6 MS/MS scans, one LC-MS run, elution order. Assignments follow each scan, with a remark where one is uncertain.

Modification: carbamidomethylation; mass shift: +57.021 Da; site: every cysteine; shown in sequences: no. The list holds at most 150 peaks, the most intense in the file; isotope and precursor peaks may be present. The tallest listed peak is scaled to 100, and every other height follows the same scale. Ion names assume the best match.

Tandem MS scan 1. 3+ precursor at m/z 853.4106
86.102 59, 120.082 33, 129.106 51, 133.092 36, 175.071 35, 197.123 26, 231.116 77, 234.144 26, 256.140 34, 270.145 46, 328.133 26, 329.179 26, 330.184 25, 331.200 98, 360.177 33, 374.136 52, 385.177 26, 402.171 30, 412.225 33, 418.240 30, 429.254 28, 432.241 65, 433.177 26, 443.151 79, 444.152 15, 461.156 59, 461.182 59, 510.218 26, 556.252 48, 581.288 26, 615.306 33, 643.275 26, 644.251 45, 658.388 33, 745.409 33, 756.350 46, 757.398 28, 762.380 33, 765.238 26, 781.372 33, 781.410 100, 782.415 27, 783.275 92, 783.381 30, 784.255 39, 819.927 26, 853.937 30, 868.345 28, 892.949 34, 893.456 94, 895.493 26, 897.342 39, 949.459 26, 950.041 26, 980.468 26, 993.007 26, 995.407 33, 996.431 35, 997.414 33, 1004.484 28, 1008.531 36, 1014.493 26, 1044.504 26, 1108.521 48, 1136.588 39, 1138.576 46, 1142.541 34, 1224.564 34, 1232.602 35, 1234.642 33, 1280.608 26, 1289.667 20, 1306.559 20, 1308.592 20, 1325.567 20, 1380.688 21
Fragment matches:
234.144  y2 +SK
331.200  y3 +P
432.241  y4 +T
781.410  y7 +SVY
1138.576  y10 +DEI
1380.688  y12 +NK
892.949  y16²⁺
993.007  y18²⁺ +SL
374.136  b3 +(-17.03)-QFD
461.156  b4 +S
443.151  b4-H2O
643.275  b6-H2O
644.251  b6-NH3
756.350  b7-H2O
231.116  a2
120.082  Imm-F
444.152  b4-H2O iso1
782.415  y7 iso1
Candidates:
1. (-17.03)-QFDSLSLFGSINKDEISVYTPSK (0.90)
Mods: cyclisation to pyroglutamate on the N-terminus | Elemental formula: C116H176N26O39 | Calculated monoisotopic mass: 2557.2588 Da | Mass error: -19.1 ppm | Bond coverage: 10 of 22 | Observed mass: 2557.210 Da

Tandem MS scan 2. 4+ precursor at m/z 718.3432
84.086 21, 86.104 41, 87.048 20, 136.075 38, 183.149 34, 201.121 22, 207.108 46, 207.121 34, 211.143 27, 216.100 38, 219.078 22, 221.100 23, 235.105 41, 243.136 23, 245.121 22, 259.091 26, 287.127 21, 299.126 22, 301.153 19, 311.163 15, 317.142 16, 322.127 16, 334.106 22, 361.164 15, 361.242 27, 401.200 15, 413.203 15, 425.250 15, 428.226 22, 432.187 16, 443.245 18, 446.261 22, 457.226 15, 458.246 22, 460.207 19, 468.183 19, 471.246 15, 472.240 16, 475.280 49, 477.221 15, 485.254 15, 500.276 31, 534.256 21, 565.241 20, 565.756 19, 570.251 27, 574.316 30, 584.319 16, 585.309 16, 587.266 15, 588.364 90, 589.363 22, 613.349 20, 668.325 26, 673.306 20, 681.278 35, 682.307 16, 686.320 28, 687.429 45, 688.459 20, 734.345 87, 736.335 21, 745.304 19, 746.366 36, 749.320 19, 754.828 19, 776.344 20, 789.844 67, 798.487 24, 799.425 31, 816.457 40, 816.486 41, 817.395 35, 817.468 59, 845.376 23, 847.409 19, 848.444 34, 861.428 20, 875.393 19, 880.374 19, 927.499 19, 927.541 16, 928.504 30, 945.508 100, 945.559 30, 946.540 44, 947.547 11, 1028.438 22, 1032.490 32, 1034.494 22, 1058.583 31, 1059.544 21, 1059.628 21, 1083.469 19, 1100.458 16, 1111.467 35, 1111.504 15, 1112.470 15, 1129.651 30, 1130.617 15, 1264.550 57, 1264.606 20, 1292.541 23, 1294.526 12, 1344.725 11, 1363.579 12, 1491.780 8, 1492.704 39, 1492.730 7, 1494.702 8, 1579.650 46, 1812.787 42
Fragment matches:
361.242  y3 +TLK
475.280  y4 +N
588.364  y5 +L
687.429  y6 +V
816.486  y7 +E
945.508  y8 +E
1058.583  y9 +L
1129.651  y10 +A
1344.725  y12 +SQ
235.105  b2 +YA
776.344  b7
1363.579  b12
682.307  b12²⁺
1812.787  b16
798.487  y7-H2O
927.499  y8-H2O
928.504  y8-NH3
754.828  b13-H2O²⁺
1083.469  b19-H2O²⁺
207.108  a2
413.203  internal PLSD
136.075  Imm-Y
589.363  y5 iso1
Candidates:
1. YAPLSDEHTTM(+15.99)TYSQALEEVLNTLK (0.90)
Mods: oxidation on M11 | Elemental formula: C125H196N30O45S | Calculated monoisotopic mass: 2869.3692 Da | Mass error: -8.9 ppm | Bond coverage: 12 of 24 | Observed mass: 2869.344 Da

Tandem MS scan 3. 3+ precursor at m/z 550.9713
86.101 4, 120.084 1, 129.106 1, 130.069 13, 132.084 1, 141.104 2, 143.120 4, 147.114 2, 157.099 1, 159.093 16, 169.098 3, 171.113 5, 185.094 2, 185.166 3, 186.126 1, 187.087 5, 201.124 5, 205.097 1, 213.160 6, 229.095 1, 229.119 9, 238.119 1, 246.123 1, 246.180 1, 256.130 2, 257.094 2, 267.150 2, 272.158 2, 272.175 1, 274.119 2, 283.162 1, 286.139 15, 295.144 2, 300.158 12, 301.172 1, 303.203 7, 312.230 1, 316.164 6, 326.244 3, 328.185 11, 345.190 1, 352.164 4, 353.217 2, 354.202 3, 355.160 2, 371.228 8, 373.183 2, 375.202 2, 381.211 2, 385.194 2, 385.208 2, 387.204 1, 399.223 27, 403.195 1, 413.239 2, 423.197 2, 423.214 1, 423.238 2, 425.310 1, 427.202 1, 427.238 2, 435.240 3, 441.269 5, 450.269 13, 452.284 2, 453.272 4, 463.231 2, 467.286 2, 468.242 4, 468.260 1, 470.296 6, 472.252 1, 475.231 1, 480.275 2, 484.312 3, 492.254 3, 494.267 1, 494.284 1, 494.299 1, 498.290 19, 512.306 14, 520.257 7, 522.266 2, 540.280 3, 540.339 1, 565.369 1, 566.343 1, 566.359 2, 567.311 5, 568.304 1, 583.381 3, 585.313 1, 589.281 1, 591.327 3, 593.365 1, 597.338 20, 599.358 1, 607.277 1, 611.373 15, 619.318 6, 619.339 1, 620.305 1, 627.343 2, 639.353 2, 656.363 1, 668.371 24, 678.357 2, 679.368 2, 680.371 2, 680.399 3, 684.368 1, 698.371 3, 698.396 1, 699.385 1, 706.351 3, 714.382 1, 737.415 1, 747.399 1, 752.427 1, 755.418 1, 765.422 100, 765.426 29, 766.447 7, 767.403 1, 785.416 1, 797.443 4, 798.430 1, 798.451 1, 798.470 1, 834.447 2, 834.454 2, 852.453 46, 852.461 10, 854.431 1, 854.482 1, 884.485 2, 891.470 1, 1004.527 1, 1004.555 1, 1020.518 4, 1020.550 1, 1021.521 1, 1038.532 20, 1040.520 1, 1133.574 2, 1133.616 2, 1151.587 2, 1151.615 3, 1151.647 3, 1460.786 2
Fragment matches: -
Candidates: unassigned
Observed mass: 1649.892 Da

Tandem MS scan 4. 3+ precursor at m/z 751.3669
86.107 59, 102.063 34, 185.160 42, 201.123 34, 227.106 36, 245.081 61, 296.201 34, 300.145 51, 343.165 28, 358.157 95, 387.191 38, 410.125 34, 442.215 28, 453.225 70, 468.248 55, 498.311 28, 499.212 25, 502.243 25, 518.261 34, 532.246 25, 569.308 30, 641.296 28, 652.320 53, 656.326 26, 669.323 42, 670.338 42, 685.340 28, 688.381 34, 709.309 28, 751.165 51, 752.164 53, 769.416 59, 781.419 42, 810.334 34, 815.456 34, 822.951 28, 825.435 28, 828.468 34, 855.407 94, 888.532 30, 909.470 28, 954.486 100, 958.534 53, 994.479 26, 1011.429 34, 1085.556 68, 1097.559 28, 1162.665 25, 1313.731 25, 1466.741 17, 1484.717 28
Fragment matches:
669.323  y5
855.407  y7 +SV
954.486  y8 +V
1085.556  y9 +M
245.081  b2 +ED
358.157  b3 +I
670.338  b6 +IAQ
769.416  b7 +V
1484.717  b14
453.225  b4-H2O
652.320  b6-H2O
1466.741  b14-H2O
Candidates:
1. EDIIAQVPEATMVSVYMDLK (0.90)
Mods: none | Elemental formula: C99H162N22O33S2 | Calculated monoisotopic mass: 2251.1116 Da | Mass error: -14.5 ppm | Bond coverage: 9 of 19 | Observed mass: 2251.079 Da

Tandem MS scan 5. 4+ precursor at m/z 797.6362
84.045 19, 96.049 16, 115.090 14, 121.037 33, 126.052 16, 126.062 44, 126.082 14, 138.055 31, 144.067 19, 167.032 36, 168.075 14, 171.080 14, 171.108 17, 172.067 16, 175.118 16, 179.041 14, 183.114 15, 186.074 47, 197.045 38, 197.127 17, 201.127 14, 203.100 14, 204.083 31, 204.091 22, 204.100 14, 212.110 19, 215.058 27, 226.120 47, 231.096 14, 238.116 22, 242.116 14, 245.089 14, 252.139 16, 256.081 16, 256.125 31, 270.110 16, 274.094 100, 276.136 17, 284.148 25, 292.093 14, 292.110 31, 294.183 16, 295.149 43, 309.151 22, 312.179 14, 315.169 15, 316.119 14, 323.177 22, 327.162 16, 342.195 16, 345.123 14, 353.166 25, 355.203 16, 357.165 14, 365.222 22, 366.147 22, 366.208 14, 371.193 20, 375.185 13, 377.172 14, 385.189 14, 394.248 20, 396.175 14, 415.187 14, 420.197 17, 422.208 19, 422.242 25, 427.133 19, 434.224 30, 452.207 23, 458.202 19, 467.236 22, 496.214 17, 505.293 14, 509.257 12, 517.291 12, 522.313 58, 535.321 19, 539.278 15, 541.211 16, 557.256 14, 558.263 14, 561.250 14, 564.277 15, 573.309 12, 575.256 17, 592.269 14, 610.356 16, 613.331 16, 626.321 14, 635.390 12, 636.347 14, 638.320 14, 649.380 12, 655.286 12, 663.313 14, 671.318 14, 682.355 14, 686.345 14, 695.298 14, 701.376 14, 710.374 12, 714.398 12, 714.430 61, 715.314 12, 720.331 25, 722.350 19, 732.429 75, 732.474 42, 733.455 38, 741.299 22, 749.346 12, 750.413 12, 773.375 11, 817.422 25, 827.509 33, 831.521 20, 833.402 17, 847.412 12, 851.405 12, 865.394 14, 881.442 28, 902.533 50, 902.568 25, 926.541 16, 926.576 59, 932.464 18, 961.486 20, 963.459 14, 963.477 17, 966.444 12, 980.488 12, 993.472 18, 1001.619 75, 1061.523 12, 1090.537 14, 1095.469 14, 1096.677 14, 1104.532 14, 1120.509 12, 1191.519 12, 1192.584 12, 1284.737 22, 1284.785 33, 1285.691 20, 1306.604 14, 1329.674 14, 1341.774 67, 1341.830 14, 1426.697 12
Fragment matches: -
Candidates: unidentified
Observed mass: 3186.516 Da

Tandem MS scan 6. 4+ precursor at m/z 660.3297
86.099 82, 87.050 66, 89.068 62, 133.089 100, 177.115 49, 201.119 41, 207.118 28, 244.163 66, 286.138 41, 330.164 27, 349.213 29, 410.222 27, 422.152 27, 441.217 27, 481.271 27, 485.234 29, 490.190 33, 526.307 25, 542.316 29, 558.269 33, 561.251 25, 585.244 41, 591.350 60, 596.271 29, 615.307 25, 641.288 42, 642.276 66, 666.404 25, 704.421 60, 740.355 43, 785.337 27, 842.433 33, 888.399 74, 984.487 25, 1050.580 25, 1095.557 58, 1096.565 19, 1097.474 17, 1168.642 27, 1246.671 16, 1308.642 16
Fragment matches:
244.163  y2 +PK
591.350  y5 +SFI
704.421  y6 +I
1168.642  y10
888.399  b9
585.244  b6-H2O
642.276  b7-H2O
286.138  internal GLD
86.099  Imm-L/I
Candidates:
1. TGSDELGLDLGGLNQTDTFISFIPK (0.60)
Observed mass: 2637.290 Da

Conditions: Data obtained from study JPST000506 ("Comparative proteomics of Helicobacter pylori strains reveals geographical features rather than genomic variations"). Sample conditions: organism: Helicobacter pylori. Peptides were generated by digestion with trypsin.